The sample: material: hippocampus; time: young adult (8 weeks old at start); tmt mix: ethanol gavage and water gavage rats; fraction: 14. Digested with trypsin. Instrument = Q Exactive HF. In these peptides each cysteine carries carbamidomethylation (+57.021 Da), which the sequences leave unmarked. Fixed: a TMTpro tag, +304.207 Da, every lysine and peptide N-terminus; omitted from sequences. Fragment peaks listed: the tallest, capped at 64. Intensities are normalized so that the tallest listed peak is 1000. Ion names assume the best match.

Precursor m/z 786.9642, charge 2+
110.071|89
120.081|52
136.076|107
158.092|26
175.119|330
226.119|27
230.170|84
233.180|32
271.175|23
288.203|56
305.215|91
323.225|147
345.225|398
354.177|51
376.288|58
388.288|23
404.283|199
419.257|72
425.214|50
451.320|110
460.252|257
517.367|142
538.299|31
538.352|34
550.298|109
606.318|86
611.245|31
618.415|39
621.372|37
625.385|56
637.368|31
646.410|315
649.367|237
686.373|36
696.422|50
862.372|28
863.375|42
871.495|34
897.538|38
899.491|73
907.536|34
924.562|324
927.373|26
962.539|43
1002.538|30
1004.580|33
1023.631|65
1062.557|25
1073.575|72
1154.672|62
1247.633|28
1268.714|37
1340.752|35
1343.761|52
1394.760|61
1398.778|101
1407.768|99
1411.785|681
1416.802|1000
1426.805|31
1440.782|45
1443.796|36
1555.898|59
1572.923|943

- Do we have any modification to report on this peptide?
  The answer is no.

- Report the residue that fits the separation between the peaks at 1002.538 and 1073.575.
  gap=71.037; residue=alanine (A); residue mass=71.037

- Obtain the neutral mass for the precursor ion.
  The m/z less the proton mass (1.00728), all multiplied by 2, is 1571.914 Da.

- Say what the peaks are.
  175.119 is y1 +R; 288.203 is y2 +I; 924.562 is y8; 1023.631 is y9 +V; 1154.672 is y10 +M; 419.257 is b1 +N; 550.298 is b2 +M; 649.367 is b3 +V; 1002.538 is b6 +PQQ; 1073.575 is b7 +A; 158.092 is y1-NH3; 271.175 is y2-NH3; 907.536 is y8-NH3; 621.372 is a3; 1572.923 is prec; 305.215 is cleaved tag

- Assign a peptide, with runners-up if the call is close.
  NMVPQQALVIR
P(correct): 0.99
Alternative assignments: none